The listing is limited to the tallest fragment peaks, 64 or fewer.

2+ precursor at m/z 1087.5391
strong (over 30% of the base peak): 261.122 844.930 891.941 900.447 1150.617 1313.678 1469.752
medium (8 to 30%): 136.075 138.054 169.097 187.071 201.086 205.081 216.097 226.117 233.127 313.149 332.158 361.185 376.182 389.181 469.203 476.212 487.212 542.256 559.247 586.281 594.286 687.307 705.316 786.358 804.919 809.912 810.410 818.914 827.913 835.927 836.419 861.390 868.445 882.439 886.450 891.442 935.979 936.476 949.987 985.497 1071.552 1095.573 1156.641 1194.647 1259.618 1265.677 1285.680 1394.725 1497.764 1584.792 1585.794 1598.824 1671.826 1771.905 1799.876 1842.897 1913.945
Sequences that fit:
#1 YPAGSTQPIRIEPSSSQVAEG | almost certain
Modified residues: none; Precursor mass error: -0.7 ppm; Share of listed intensity explained: 70%; Protein match: Basement membrane-specific heparan sulfate proteoglycan core protein (HSPG2, P98160); Measured neutral mass: 2173.064 Da; Order not shown by the fragments: Y1-P2, T6-Q7, P8-I9, I11-E12, P13-S14, E20-G21
Ions assigned: Imm-Y = 136.075, internal PA = 169.097, y2-H2O = 187.071, internal AE = 201.086, y2 = 205.081, internal SQ = 216.097, internal QP = 226.117, a2 = 233.127, b2 = 261.122, internal PAGS = 313.149, b3 = 332.158, a4 = 361.185, b4 = 389.181, b5 = 476.212, internal PSSSQ = 487.212, internal PAGSTQ = 542.256, b6-H2O = 559.247, internal PSSSQV = 586.281, b7-H2O = 687.307, b7 = 705.316, b16^2 = 836.419, y9 = 861.390, b17-H2O^2 = 891.442, b17-H2O^2 iso1 = 891.941, b17^2 = 900.447, b18^2 = 949.987, b19^2 = 985.497, b10 = 1071.552, y12 = 1259.618, a12 = 1285.680, b12 = 1313.678, y14 = 1469.752, b14 = 1497.764, b15 = 1584.792, b15 iso1 = 1585.794, b16 = 1671.826, b17 = 1799.876, y18 = 1842.897, y19 = 1913.945

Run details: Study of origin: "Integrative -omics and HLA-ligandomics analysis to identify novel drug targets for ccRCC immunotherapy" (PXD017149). This sample is of Homo sapiens origin. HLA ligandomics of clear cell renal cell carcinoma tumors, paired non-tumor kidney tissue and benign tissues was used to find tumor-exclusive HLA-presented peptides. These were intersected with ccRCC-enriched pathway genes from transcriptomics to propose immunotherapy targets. Experimental condition: material: tumor tissue; clinical group: clear cell renal cell carcinoma; extract: HLA class II peptides (Tü39 and L243 immunoprecipitation). No enzymatic digestion preceded the measurement of these peptides. The instrument in this experiment was LTQ Orbitrap; ions were fragmented by HCD.